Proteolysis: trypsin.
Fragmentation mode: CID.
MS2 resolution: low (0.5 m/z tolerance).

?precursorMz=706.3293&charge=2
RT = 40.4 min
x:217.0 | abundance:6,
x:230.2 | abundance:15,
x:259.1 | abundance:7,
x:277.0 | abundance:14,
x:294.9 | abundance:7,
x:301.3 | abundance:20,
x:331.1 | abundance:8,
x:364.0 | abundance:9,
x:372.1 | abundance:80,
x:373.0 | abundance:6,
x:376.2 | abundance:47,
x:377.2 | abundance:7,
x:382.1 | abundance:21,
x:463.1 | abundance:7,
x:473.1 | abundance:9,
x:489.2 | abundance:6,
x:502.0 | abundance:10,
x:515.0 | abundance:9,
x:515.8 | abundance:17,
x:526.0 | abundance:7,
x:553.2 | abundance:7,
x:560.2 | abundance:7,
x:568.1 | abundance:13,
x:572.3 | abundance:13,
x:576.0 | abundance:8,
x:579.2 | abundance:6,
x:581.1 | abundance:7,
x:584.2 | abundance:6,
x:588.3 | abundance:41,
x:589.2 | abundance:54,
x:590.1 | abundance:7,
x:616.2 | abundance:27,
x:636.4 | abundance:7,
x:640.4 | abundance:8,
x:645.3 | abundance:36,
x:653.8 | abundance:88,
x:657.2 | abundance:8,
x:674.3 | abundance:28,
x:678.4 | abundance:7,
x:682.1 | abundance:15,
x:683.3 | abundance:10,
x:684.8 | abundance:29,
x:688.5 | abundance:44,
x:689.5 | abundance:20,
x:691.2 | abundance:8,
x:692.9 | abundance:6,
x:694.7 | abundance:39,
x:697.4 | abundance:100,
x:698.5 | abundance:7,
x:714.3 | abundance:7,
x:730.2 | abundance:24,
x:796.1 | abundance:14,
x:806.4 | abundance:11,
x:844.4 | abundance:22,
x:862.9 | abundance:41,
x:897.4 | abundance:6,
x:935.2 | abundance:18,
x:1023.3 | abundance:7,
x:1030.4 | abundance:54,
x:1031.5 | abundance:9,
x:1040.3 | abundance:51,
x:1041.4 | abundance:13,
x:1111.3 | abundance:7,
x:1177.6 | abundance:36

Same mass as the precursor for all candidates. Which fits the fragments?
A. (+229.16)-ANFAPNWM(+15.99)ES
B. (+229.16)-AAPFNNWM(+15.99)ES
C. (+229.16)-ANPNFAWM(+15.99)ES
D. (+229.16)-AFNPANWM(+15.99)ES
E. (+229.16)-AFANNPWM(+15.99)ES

B. b and y ions with a match: 9 for A, 13 for B, 7 for C, 9 for D and 7 for E.

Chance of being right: 0.99
Explained peaks:
382.1: y3
568.1: y4
682.1: y5
796.1: y6
1040.3: y8
1111.3: y9
301.3: b1
372.1: b2
616.2: b4
730.2: b5
844.4: b6
1030.4: b7
1177.6: b8
217.0: y2-H2O
364.0: y3-H2O
1023.3: y8-NH3
588.3: a4
697.4: precursor-H2O++
373.0: b2 isotope
1031.5: b7 isotope
1041.4: y8 isotope